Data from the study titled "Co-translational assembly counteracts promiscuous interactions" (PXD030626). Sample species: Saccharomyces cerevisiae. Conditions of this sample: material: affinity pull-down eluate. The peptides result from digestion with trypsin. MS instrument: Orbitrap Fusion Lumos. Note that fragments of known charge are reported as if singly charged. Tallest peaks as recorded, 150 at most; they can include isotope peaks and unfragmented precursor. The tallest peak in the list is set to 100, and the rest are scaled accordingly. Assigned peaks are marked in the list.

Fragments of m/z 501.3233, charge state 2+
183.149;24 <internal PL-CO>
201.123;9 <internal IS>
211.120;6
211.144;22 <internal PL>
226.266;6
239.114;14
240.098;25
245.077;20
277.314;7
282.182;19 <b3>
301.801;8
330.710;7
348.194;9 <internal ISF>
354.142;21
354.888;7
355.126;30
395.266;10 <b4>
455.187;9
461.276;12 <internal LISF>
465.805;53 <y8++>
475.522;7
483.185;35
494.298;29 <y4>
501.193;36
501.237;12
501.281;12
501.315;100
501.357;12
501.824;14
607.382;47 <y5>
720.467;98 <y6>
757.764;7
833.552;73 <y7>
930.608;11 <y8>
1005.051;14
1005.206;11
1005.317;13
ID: APLLISFLK, probability 99%
PTMs: none
Precursor mass error: -0.1 ppm
Bond coverage: 5 of 8
Protein: tRNA endonuclease VMS1 (VMS1, Q04311)
Location: 444-452
Protein's organism: Saccharomyces cerevisiae
Measured neutral mass: 1000.632 Da